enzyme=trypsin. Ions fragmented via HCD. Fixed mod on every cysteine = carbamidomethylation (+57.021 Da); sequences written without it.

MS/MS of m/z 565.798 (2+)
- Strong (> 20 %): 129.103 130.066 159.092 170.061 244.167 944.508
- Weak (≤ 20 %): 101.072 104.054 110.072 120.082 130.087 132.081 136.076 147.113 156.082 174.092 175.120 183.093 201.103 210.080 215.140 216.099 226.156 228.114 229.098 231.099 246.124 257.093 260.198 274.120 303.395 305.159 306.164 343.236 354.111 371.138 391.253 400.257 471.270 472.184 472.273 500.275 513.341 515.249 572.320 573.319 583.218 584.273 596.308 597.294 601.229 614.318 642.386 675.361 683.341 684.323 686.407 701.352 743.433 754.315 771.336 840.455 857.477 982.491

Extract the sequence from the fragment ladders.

For the precursor at m/z 565.798 in charge state 2+, the neutral mass is 1129.581 Da.

Starting from water plus a proton (19.018), the y series reads from the C-terminus:
y1 147.113: +128.095 = K
y2 244.167: +97.054 = P
y3 343.236: +99.069 = V
y4 400.257: +57.021 = G
y5 513.341: +113.084 = L/I
y6 642.386: +129.045 = E
y7 743.433: +101.047 = T
y8 857.477: +114.044 = N
y9 944.508: +87.031 = S
MH+ minus the last y ion: 186.08 = W

The match is WSNTELGVPK (calculated mass 1129.577 Da). The mass differences alone cannot distinguish L from I.

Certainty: 99%
Marked peaks: y1-H2O = 129.103, y1-NH3 = 130.087, y1 = 147.113, imm W = 159.092, internal-NT = 216.099, y2-H2O = 226.156, internal-TE = 231.099, y2 = 244.167, a2 = 246.124, b2 = 274.120, y3 = 343.236, b3-NH3 = 371.138, y4 = 400.257, b4-NH3 = 472.184, y5 = 513.341, b5-NH3 = 601.229, y6 = 642.386, y7 = 743.433, b7-NH3 = 771.336, y8-NH3 = 840.455, y8 = 857.477, y9 = 944.508